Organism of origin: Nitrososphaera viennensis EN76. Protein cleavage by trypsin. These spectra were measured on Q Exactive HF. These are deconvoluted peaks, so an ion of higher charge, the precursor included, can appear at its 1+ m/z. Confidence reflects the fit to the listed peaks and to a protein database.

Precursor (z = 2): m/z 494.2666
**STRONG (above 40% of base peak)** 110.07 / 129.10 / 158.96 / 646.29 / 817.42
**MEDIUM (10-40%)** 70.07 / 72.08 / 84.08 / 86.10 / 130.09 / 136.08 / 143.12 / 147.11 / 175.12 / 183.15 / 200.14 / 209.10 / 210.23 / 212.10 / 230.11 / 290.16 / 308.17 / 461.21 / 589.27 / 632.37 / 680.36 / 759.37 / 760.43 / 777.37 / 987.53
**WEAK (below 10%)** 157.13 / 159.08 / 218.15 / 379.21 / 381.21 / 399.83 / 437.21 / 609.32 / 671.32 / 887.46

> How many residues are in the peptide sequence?
9 residues.

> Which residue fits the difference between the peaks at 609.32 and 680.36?
The residue matching the gap of 71.04 is alanine (A), residue mass 71.04.

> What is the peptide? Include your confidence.
* AVHAVEYAK: confident

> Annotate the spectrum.
72.08: Imm-V; 84.08: Imm-K-NH3; 110.07: Imm-H; 129.10: y1-H2O+; 130.09: y1-NH3+; 136.08: Imm-Y; 143.12: a2+; 147.11: y1+; 200.14: y2-H2O+; 209.10: internal HA; 218.15: y2+; 290.16: b3-H2O+; 308.17: b3+; 379.21: b4+; 381.21: y3+; 437.21: internal HAVE; 609.32: y5+; 680.36: y6+; 817.42: y7+; 987.53: parent+

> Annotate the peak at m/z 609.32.
Ion: y5+. m/z: 609.32. Corresponds to the last 5 residues (VEYAK), charge 1+.

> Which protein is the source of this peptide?
2-isopropylmalate synthase (leuA, A0A060HHN8), residues 119 to 127.

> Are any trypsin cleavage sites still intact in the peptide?
None.

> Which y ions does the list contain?
y1, y2, y3, y5, y6 and y7.